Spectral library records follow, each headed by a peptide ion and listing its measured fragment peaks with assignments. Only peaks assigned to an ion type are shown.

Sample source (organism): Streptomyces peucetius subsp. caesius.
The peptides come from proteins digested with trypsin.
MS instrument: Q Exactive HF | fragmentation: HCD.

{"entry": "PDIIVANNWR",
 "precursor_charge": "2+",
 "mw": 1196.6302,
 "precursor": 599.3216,
 "mass_to_charge": [86.0970,158.0930,159.0921,175.1192,185.0920,213.0871,298.1765,326.1711,411.2599,439.2559,589.2844,660.3210,759.3888,872.4747,985.5673,1100.5902],
 "relInt": [78,6,10,28,25,100,6,51,7,9,8,29,56,37,13,10],
 "annotation": ["immonium L/I","y1-NH3+","immonium W","y1+","a2+","b2+","a3+","b3+","a4+","b4+","y4+","y5+","y6+","y7+","y8+","y9+"]}
Posterior probability: 99%